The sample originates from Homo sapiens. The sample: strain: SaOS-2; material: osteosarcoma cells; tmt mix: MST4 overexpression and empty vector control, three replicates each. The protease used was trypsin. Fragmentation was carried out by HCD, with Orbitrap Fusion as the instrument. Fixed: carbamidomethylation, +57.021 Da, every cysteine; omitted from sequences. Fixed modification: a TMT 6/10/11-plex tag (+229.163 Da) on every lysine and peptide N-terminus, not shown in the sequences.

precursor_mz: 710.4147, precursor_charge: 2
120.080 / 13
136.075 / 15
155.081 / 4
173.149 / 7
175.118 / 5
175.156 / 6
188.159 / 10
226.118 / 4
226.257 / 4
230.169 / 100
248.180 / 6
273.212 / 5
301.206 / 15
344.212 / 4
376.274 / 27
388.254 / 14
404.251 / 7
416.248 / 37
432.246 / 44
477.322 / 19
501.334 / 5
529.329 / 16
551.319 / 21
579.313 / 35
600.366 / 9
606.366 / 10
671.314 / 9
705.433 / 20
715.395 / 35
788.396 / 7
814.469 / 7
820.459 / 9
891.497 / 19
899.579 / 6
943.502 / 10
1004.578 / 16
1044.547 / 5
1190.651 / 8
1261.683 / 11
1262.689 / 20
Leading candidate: WIADVETK (99%)
PTMs: only the fixed ones; Chemical formula: C60[13C]8H108N12[15N]2O18; Monoisotopic mass: 1418.8175 Da; Mass error: -1.9 ppm; Matched intensity: 58%; Cleavages seen: 7 of 7; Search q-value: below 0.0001; Source protein: E3 ISG15--protein ligase HERC5 (HERC5, Q9UII4); Position in protein: 399-406; Organism: Homo sapiens; Residues whose order the peaks leave open: none
Identified fragments:
mz,ion
230.169,whole tag
344.212,y4-H2O++
376.274,y1+
388.254,a1+
416.248,b1+
477.322,y2+
501.334,a2+
529.329,b2+
600.366,b3+
606.366,y3+
705.433,y4+
715.395,b4+
814.469,b5+
820.459,y5+
891.497,y6+
943.502,b6+
1004.578,y7+
1044.547,b7+